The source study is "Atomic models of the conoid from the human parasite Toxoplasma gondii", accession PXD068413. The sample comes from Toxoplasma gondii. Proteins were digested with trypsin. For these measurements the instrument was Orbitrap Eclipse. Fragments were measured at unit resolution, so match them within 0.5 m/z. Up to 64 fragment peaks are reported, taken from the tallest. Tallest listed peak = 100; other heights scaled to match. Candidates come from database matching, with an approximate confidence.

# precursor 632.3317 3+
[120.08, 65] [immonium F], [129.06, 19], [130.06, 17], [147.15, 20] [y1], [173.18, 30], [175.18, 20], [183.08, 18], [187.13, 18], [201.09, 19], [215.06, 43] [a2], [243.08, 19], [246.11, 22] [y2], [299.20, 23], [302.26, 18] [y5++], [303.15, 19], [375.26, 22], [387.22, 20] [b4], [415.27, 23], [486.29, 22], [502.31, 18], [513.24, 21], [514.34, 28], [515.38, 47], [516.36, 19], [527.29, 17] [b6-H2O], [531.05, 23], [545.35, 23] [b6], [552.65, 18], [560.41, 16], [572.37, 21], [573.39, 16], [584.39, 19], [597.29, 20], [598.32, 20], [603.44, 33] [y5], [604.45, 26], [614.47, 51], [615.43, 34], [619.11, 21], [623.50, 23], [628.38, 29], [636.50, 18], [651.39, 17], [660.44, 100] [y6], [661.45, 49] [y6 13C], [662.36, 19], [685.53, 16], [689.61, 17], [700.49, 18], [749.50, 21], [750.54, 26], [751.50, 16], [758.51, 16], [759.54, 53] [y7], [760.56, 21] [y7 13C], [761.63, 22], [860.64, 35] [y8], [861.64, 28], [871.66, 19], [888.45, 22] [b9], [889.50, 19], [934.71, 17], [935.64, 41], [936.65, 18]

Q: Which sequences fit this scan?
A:
1. IEGSTGIDDFTVGPFLVK, probability 99%

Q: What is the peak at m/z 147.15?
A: At m/z 147.15: y1, corresponding to the last residue (K), charge 1+.

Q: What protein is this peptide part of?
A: Aspartic protease 3 (ASP3, Q6J6C2), residues 349 to 366.

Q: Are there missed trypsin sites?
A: None were missed.